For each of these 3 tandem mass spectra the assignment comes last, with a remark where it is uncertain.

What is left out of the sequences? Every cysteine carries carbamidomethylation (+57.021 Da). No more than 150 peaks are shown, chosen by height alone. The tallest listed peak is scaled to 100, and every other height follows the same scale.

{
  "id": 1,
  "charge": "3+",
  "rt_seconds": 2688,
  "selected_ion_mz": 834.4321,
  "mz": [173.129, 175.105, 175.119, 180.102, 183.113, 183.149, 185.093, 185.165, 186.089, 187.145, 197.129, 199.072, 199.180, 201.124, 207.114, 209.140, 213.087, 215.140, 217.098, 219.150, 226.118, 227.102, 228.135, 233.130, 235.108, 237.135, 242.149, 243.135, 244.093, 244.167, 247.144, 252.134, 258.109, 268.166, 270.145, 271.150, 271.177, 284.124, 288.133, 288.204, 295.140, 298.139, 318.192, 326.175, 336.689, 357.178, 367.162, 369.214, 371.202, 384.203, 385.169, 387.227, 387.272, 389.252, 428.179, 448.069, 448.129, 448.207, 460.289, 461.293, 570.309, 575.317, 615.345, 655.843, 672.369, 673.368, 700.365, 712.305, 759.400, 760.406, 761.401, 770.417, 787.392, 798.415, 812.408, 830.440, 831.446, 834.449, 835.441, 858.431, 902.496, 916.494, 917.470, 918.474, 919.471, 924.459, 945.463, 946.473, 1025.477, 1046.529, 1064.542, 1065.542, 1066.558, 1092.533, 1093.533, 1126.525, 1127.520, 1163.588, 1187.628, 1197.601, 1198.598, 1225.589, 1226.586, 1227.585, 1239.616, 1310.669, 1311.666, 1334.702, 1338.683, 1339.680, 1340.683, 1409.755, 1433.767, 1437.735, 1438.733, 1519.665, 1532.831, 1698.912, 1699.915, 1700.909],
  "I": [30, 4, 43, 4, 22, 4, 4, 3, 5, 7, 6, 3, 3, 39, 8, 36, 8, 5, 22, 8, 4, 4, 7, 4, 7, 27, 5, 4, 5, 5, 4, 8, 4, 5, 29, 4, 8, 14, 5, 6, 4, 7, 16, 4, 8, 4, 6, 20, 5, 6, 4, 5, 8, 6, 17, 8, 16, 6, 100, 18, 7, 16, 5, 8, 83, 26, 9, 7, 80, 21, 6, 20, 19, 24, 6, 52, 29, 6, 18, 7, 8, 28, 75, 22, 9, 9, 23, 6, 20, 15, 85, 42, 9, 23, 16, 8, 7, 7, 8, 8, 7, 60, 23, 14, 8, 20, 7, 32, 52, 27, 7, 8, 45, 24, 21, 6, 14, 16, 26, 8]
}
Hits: unassigned

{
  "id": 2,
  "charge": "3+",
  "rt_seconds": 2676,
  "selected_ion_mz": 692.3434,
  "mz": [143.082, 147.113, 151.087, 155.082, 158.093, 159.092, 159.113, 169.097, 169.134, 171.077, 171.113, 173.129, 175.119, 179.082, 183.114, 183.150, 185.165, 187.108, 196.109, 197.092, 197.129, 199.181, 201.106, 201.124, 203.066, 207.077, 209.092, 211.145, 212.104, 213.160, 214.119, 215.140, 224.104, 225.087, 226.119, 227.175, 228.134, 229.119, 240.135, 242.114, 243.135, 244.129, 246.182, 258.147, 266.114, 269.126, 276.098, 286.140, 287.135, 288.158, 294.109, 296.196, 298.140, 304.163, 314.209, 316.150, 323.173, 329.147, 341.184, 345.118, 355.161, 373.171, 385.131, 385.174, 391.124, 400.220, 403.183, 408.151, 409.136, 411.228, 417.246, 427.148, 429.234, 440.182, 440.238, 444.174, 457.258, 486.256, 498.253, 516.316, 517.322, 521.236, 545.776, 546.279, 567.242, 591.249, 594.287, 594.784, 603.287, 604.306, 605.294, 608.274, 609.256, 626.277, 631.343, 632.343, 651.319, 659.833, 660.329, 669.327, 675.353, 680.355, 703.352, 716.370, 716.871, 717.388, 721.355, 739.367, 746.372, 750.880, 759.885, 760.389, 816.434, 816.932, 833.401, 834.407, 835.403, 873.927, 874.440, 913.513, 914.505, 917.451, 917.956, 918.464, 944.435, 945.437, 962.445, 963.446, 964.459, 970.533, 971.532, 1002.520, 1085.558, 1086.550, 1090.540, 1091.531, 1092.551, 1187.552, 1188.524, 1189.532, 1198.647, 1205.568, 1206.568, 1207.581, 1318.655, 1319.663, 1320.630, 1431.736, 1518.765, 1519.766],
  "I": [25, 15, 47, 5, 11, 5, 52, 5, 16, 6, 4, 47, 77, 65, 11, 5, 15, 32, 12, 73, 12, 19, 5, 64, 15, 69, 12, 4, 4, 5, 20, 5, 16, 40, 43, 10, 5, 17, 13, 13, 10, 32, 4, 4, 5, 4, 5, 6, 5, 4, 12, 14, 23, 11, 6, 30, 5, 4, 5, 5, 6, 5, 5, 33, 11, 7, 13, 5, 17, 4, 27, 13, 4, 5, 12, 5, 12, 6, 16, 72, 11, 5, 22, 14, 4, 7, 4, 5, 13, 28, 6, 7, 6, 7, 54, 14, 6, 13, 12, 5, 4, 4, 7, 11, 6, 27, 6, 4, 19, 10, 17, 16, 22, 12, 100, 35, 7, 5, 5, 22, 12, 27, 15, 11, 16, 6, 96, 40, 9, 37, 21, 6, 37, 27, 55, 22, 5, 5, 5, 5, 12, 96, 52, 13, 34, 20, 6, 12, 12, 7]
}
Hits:
- (ac)-QASDLSLIDKESDDVLER (leaning)
Ion assignments:
a(1)	143.082
y(1)-NH3	158.093
b(1)	171.077
LS-CO internal	173.129
y(1)	175.119
LS-H2O internal	183.114
VL-CO internal	185.165
LI-CO internal	199.181
LS internal	201.124
SD internal	203.066
VL internal	213.160
a(2)	214.119
LE-CO internal	215.140
b(2)-H2O	224.104
b(2)-NH3	225.087
LI internal	227.175
DL internal	229.119
KE-H2O internal	240.135
b(2)	242.114
LE internal	243.135
DK internal	244.129
KE internal	258.147
y(2)-NH3	287.135
LSL-H2O internal	296.196
SDL-H2O internal	298.140
y(2)	304.163
LSL internal	314.209
SDL internal	316.150
b(3)	329.147
DKE-H2O internal	355.161
DKE internal	373.171
y(3)-NH3	400.220
SDLS internal	403.183
y(3)	417.246
b(4)-NH3	427.148
DLSL internal	429.234
b(4)	444.174
IDKE internal	486.256
y(4)	516.316
y(4) isotope	517.322
y(9) 2+	545.776
y(9) 2+ isotope	546.279
y(10)-H2O 2+	594.287
y(10)-H2O 2+ isotope	594.784
y(10) 2+	603.287
b(6)-H2O	626.277
y(5)	631.343
y(5) isotope	632.343
y(11)-NH3 2+	651.319
y(11) 2+	659.833
y(11) 2+ isotope	660.329
y(12) 2+	716.370
y(12) 2+ isotope	716.871
b(7)-H2O	739.367
y(6)	746.372
y(13)-H2O 2+	750.880
y(13) 2+	759.885
y(13) 2+ isotope	760.389
y(14) 2+	816.434
y(14) 2+ isotope	816.932
y(7)	833.401
y(7) isotope	834.407
y(16) 2+	917.451
y(16) 2+ isotope	917.956
y(16) 2+ 2nd isotope	918.464
y(8)-H2O	944.435
y(8)-H2O isotope	945.437
y(8)	962.445
y(8) isotope	963.446
y(9)	1090.540
y(10)-H2O	1187.552
y(10)	1205.568
y(10) isotope	1206.568
y(10) 2nd isotope	1207.581
y(11)	1318.655
y(11) isotope	1319.663
y(12)	1431.736
y(13)	1518.765
y(13) isotope	1519.766

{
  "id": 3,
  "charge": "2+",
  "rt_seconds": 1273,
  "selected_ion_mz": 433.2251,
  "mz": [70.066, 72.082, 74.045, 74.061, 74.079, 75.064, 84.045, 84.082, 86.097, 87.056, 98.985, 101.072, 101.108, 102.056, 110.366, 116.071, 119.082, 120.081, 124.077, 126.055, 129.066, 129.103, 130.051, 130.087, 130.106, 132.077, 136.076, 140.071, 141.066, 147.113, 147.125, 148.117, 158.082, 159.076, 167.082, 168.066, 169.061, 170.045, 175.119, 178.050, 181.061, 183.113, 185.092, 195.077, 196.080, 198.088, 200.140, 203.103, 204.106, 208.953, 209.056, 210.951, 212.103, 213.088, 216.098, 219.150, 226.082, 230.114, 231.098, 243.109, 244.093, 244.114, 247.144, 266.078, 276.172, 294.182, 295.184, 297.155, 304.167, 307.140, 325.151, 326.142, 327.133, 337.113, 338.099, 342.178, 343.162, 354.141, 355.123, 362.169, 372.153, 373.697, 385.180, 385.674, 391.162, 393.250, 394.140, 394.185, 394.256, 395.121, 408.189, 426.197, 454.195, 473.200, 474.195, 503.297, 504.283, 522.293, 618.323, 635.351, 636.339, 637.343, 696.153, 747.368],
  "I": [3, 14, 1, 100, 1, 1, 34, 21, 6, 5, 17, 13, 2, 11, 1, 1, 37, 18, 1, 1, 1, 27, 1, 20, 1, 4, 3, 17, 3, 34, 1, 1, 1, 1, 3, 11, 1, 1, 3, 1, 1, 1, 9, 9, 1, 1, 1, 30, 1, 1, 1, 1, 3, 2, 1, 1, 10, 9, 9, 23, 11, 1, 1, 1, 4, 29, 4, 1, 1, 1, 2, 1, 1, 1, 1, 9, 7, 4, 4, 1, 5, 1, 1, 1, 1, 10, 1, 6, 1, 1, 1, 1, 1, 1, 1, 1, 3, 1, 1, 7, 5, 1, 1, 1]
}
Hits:
- TQN(deam)QVFK (leaning)
- TQNQ(deam)VFK (doubtful)
- TQ(deam)NQVFK (doubtful)
Ion assignments (best match):
Imm-V	72.082
a(1)	74.061
a(1) isotope	75.064
Imm-Q-NH3	84.045
Imm-K-NH3	84.082
Imm-Q	101.072
Imm-K	101.108
Imm-F	120.081
y(1)-H2O	129.103
y(1)-NH3	130.087
y(1)-H2O isotope	130.106
y(1)	147.113
y(1) isotope	148.117
b(2)-H2O	212.103
b(2)-NH3	213.088
b(2)	230.114
y(2)-H2O	276.172
y(2)	294.182
y(2) isotope	295.184
b(3)-H2O	327.133
N(deam)QV internal	343.162
QN(deam)Q internal	372.153
y(3)	393.250
y(3) isotope	394.256
b(4)	473.200
y(4)-H2O	503.297
y(4)-NH3	504.283
y(5)	636.339
y(5) isotope	637.343
y(6)-NH3	747.368

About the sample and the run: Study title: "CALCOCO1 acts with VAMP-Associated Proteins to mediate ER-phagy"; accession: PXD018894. The biological source of the sample is Homo sapiens. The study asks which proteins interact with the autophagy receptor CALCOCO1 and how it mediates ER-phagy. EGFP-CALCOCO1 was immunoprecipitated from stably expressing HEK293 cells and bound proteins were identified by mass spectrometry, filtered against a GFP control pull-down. GFP immunoprecipitation (µMACS), SDS-PAGE, in-gel reduction, alkylation and trypsin digestion, C18 tip cleanup; EASY-nLC1000 with 50 cm C18 EASY-Spray column, 50 min gradient; Q Exactive, data-dependent Top10. Experimental condition: strain: Flp-In T-REx HEK293; material: cell lysate; genotype: stable expression of EGFP-CALCOCO1; treatment: bait: EGFP-CALCOCO1; extract: GFP immunoprecipitate. The protease used was trypsin. The mass spectrometer used was Q Exactive, with HCD as the fragmentation method.